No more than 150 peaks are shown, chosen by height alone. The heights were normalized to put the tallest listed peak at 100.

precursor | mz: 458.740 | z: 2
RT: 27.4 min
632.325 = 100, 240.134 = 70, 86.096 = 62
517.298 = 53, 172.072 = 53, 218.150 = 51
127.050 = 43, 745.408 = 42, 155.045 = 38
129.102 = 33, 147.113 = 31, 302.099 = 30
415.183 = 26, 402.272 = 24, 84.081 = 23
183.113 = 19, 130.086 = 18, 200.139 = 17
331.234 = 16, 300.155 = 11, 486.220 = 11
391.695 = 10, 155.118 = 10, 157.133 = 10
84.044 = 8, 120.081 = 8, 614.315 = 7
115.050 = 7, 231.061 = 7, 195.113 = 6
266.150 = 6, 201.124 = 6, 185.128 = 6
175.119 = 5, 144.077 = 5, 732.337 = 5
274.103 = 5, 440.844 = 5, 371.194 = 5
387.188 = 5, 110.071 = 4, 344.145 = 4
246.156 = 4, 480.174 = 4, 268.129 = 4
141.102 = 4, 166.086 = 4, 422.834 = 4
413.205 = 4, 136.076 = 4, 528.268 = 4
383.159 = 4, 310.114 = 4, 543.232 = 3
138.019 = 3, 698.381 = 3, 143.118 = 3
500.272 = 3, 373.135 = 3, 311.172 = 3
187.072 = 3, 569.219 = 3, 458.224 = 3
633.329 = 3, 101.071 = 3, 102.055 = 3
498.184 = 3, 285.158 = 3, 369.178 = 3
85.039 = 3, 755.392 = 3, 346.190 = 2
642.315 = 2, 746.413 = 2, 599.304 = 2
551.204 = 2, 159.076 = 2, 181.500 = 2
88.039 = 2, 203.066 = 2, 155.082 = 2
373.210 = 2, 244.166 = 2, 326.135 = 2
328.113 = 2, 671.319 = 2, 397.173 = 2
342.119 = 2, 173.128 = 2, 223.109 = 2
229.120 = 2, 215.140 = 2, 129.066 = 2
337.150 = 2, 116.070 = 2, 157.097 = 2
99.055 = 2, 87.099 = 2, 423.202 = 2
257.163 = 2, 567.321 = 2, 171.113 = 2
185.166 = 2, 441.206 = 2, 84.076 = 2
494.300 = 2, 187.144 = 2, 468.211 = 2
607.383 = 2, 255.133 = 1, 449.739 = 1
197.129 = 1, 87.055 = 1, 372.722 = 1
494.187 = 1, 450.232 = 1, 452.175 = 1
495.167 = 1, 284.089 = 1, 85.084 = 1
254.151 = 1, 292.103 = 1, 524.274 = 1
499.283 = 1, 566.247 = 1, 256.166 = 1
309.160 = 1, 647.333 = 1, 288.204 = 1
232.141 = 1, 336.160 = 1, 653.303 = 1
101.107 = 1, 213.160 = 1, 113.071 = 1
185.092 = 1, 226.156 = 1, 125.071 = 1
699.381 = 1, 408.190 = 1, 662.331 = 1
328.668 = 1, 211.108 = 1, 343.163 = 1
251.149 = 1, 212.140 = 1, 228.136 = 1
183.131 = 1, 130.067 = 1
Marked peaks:
y1	147.113
y2	218.150
y3	331.234
y4	402.272
y5	517.298
y6	632.325
y7	745.408
y7++	373.210
b2	172.072
b3	285.158
y1-H2O	129.102
y1-NH3	130.086
y2-H2O	200.139
y2-NH3	201.124
y5-H2O	499.283
y5-NH3	500.272
y6-H2O	614.315
b2-NH3	155.045
b3-NH3	268.129
b4-NH3	383.159
b5-NH3	498.184
b6-NH3	569.219
a2	144.077
a3	257.163
p-H2O++	449.739
p-NH3++	450.232
int AL-CO	157.133
int DA-CO	159.076
int AL	185.128
int DA	187.072
int DD-CO	203.066
int NI	228.136
int ID	229.120
int DD	231.061
int ALA	256.166
int DAL	300.155
int DDA	302.099
int NID	343.163
int IDD	344.145
int DALA	371.194
int IDDA	415.183
K-NH3 immonium	84.081
L/I immonium	86.096
N immonium	87.055
D immonium	88.039
K immonium	101.107
K-NH3 immonium M+1	85.084
L/I immonium M+1	87.099
y6 M+1	633.329
y7 M+1	746.413
Proposed sequence: GNIDDALAK [almost certain]
Mods: none; Chemical formula: C38H65N11O15; Monoisotopic mass: 915.4662 Da; Matched intensity: 65%; Bond coverage: 7 of 8; Taxon: Pisum sativum; Neutral mass: 915.465 Da

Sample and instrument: The sample was prepared from Lathyrus oleraceus. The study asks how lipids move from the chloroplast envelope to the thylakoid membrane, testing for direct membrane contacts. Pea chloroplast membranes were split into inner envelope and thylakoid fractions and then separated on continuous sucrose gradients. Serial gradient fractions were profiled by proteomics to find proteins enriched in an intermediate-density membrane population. Recorded for this sample: material: chloroplast membrane fraction; extract: sucrose gradient membrane fraction, in-gel tryptic digest. Proteolysis was carried out with trypsin. MS instrument: Orbitrap Eclipse.